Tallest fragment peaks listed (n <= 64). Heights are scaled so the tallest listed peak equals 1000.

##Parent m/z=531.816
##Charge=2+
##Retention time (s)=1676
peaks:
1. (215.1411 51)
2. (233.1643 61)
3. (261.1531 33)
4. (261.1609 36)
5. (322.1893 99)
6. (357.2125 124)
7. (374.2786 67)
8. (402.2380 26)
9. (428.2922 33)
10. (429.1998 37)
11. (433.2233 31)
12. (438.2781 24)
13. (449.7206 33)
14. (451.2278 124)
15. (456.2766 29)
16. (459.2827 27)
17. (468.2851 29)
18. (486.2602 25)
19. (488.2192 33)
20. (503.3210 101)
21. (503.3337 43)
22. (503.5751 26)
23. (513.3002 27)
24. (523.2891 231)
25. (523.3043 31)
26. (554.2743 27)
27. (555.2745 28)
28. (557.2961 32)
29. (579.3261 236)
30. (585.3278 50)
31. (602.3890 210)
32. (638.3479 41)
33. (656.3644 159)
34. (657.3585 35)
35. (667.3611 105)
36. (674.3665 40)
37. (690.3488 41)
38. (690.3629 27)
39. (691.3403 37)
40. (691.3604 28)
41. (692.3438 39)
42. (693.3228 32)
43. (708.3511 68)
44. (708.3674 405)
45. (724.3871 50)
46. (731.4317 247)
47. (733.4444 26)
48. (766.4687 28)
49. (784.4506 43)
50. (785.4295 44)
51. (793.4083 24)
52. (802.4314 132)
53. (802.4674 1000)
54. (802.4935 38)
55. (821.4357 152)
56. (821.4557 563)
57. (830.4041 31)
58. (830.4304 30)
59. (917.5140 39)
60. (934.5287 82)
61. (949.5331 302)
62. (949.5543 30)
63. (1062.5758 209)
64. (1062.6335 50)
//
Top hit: LFAEVEKVK - 99%
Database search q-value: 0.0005 | From protein: Adenylate kinase (adk, A0A3M7L7U9) | Neutral mass: 1061.617 Da | Residues the ladder does not order: K7-K9
Assignments:
- 374.2786: y3
- 503.3210: y4
- 602.3890: y5
- 731.4317: y6
- 802.4674: y7
- 949.5331: y8
- 261.1609: b2
- 357.2125: y6-H2O 2+
- 784.4506: y7-H2O
- 233.1643: a2
- 523.3043: parent-NH3 2+
- 429.1998: int. AEVE
- 486.2602: int. EVEK

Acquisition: This one is from Chryseobacterium nematophagum. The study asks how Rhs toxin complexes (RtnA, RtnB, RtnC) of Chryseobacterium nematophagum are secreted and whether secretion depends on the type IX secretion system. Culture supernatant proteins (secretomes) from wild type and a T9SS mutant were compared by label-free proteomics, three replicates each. Conditions of this sample: material: culture supernatant (secreted proteins); time: overnight culture; extract: TCA precipitation. Enzyme: trypsin. Acquisition was done on timsTOF HT.